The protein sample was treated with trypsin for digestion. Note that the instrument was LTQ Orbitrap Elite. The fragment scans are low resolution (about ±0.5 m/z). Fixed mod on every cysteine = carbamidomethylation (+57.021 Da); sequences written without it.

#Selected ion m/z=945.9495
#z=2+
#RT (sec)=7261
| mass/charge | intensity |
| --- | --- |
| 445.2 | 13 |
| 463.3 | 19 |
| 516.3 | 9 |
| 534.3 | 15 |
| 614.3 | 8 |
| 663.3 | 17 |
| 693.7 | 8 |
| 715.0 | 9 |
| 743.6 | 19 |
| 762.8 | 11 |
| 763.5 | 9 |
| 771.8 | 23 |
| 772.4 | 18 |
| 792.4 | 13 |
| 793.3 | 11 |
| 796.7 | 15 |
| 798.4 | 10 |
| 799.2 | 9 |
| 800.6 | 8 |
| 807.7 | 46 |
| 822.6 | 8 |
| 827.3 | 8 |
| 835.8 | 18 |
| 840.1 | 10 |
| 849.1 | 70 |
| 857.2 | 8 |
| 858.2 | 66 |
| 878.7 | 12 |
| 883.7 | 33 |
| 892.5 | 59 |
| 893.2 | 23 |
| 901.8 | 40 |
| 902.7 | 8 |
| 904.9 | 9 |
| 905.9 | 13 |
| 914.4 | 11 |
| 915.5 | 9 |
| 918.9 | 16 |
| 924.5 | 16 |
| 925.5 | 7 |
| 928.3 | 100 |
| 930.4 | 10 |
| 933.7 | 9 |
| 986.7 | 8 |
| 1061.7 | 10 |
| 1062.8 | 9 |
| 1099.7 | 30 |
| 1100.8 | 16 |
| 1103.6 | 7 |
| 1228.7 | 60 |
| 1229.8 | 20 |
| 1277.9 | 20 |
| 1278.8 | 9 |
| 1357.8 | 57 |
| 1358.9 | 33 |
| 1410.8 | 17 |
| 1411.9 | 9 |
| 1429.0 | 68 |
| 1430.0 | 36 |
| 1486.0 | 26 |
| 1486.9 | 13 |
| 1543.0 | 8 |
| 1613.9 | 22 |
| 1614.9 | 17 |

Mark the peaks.
- 463.3: y6
- 534.3: y7
- 614.3: b5
- 663.3: y8
- 743.6: b13^2
- 792.4: y9
- 807.7: b15^2
- 858.2: b16^2
- 901.8: b17^2
- 986.7: b8
- 1061.7: y11
- 1099.7: b9
- 1100.8: b9 iso1
- 1228.7: b10
- 1229.8: b10 iso1
- 1277.9: y13
- 1278.8: y13 iso1
- 1357.8: b11
- 1358.9: b11 iso1
- 1410.8: b12-H2O
- 1411.9: b12-H2O iso1
- 1429.0: b12
- 1430.0: b12 iso1
- 1486.0: b13
- 1486.9: b13 iso1
- 1543.0: b14
- 1613.9: b15
- 1614.9: b15 iso1

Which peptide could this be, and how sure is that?
ELEEISERLEEAGGATSA [0.99]